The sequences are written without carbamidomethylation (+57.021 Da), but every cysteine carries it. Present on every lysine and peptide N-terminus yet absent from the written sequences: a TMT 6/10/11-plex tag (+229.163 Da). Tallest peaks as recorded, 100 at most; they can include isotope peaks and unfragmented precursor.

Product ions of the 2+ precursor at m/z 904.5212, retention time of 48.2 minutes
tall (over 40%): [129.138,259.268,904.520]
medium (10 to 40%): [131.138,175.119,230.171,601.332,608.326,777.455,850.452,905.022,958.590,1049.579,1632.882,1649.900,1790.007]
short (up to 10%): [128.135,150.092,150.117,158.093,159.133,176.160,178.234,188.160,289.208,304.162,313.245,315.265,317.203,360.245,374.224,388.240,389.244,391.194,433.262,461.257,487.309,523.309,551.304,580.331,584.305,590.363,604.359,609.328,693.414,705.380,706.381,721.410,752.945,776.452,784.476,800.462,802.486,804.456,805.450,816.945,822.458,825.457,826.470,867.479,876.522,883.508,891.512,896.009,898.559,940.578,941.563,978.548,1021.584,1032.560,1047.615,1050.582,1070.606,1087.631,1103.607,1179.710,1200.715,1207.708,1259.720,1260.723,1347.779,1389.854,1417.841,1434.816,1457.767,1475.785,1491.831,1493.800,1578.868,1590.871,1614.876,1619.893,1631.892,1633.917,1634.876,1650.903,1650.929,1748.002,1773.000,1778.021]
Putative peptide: SGSFIEKPLSER (confidence 0.99)
Modified residues: only the fixed ones; Formula: C75[13C]8H136N18[15N]2O24; Theoretical neutral mass: 1807.0245 Da; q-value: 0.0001; Neutral mass: 1807.028 Da
Assignments:
175.119: y1
304.162: y2
391.194: y3
601.332: y5
958.590: y6
1087.631: y7
1200.715: y8
1347.779: y9
1434.816: y10
1491.831: y11
317.203: b1
374.224: b2
461.257: b3
608.326: b4
721.410: b5
850.452: b6
1207.708: b7
604.359: b7++
1417.841: b9
752.945: b10++
1633.917: b11
158.093: y1-NH3
584.305: y5-NH3
940.578: y6-H2O
941.563: y6-NH3
1070.606: y7-NH3
289.208: a1
433.262: a3
580.331: a4
693.414: a5
822.458: a6
1179.710: a7
1389.854: a9
896.009: parent-NH3++
904.520: parent++
230.171: cleaved tag
128.135: reporter
129.138: reporter
131.138: reporter
609.328: b4 13C
905.022: parent++ 13C

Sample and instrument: Sample origin: Bacillus subtilis PY79. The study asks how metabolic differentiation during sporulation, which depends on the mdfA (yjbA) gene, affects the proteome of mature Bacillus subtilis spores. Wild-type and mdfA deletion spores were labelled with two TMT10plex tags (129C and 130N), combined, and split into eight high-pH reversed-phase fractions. The sample: strain: PY79; material: mature spores; extract: high pH reversed-phase peptide fraction; fraction: 5. Proteolysis was carried out with trypsin. Acquired on Orbitrap Fusion.